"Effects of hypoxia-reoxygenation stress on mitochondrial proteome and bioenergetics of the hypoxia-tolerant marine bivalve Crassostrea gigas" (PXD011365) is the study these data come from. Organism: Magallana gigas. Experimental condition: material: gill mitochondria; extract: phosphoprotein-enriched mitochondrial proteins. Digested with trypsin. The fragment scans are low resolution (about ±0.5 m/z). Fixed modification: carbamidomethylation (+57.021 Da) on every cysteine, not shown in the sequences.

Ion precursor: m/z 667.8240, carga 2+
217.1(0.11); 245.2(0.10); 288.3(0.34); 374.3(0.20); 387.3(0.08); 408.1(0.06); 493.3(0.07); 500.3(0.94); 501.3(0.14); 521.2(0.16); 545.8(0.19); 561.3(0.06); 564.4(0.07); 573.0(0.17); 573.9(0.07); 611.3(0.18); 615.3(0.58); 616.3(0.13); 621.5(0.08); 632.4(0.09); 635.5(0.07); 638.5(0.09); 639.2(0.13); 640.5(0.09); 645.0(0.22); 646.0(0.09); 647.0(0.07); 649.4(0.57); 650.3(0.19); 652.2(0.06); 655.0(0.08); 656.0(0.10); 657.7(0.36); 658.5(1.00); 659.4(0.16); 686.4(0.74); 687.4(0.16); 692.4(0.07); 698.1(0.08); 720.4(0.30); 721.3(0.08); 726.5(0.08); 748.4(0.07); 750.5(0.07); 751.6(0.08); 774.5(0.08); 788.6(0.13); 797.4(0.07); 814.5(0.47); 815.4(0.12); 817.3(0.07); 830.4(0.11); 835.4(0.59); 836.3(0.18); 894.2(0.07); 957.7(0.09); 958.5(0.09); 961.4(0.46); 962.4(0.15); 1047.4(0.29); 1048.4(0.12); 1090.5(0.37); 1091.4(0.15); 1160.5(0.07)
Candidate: IMEFQADPDIR
Reliability: confident
Matched intensity: 76% | Precursor neutral mass: 1333.633 Da | Order not fixed by the main ion series: P8-D9
Fragment ions: a2 = 217.1, b2 = 245.2, y2 = 288.3, b3 = 374.3, a4 = 493.3, y4 = 500.3, y4 iso1 = 501.3, b4 = 521.2, y9++ = 545.8, y10++ = 611.3, y5 = 615.3, y5 iso1 = 616.3, b5-NH3 = 632.4, b5 = 649.4, b5 iso1 = 650.3, parent-H2O++ = 658.5, y6 = 686.4, y6 iso1 = 687.4, a6 = 692.4, b6 = 720.4, b6 iso1 = 721.3, y7-NH3 = 797.4, y7 = 814.5, y7 iso1 = 815.4, b7-H2O = 817.3, b7 = 835.4, b7 iso1 = 836.3, y8 = 961.4, y8 iso1 = 962.4, b9 = 1047.4, b9 iso1 = 1048.4, y9 = 1090.5, y9 iso1 = 1091.4, b10 = 1160.5